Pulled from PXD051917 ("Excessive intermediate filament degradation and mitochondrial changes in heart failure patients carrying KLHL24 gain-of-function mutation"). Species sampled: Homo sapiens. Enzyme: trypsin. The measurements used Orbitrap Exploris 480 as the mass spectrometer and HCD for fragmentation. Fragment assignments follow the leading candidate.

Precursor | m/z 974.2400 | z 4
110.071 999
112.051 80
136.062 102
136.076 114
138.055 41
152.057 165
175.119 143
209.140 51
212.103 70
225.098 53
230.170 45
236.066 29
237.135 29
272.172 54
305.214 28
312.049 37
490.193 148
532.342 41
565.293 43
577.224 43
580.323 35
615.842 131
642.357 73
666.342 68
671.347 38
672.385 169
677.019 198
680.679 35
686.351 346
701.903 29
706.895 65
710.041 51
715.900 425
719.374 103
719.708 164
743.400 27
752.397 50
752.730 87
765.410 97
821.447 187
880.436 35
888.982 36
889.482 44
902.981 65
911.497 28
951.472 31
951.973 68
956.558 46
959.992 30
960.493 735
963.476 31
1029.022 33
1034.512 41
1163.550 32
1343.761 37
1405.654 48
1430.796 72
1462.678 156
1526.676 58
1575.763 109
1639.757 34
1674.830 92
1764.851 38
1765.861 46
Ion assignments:
| m/z | ion |
|---|---|
| 110.071 | immonium H |
| 960.493 | b15²⁺ |
| 715.900 | b11²⁺ |
| 686.351 | b16³⁺ |
| 821.447 | b13²⁺ |
| 672.385 | b10²⁺ |
| 719.708 | b17³⁺ M+1 |
| 1462.678 | y15-CH4SO |
| 490.193 | internal PNYD |
| 175.119 | y1 |
| 615.842 | b9²⁺ |
| 136.076 | immonium Y |
| 1575.763 | y16-CH4SO |
| 719.374 | b17³⁺ |
| 765.410 | y7 |
| 1674.830 | y17-CH4SO |
| 752.730 | b18³⁺ M+1 |
| 1430.796 | b11 |
| 212.103 | internal PN |
| 951.973 | b15-NH3²⁺ |
| 666.342 | y6 |
| 706.895 | b11-H2O²⁺ |
| 902.981 | b14²⁺ |
| 1526.676 | y15 |
| 209.140 | internal HV-CO |
| 752.397 | b18³⁺ |
| 1405.654 | y14-CH4SO |
| 565.293 | y5 |
| 1034.512 | y10-CH4SO |
| 1343.761 | b10 |
| 580.323 | b8²⁺ |
| 880.436 | y8 |
| 1639.757 | y16 |
| 1029.022 | b16²⁺ |
| 1163.550 | y11-CH4SO |
| 963.476 | y9-CH4SO |
| 237.135 | internal HV |
| 305.214 | tag ion |
Candidates, best first: {"(tmtpro)-TERPVNSAALSPNYDHVVLGGGQEAM(ox)DVTTTSTR": "99%"}
PTMs: a TMTpro tag on the N-terminus and oxidation on M26
Elemental formula: C157[13C]7H266N46[15N]2O59S
Calculated monoisotopic mass: 3892.9186 Da
Error: +3.2 ppm
Bonds covered: 16 of 33
From protein: Eukaryotic translation initiation factor 3 subunit I (EIF3I, Q13347)
Residues: 228-261
Species: Homo sapiens
Residues the ladder does not order: T1-A8, P12-N13, G20-M26, T30-T33